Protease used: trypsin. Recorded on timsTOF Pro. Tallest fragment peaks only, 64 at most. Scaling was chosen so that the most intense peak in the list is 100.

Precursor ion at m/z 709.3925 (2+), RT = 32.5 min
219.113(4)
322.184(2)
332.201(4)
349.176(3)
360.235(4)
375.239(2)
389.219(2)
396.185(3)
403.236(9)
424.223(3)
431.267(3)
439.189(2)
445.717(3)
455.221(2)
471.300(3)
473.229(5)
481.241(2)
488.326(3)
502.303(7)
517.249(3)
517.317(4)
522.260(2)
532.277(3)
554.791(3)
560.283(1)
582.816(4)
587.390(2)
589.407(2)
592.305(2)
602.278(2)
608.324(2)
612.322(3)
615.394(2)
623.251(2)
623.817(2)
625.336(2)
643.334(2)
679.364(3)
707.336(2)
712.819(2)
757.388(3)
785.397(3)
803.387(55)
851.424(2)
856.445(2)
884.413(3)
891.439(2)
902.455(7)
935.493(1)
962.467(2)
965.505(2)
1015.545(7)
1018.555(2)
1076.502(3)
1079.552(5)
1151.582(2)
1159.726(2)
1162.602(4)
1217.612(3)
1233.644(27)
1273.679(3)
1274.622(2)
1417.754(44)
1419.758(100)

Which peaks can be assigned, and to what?
349.176 y3
592.305 y5
803.387 y7
902.455 y8
1015.545 y9
1162.602 y10
1233.644 y11
403.236 b4
615.394 b6
608.324 y11-H2O++
375.239 a4
587.390 a6
431.267 int AFLV

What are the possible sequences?
#1 AIAFLVPNKDSDK [high, 99%]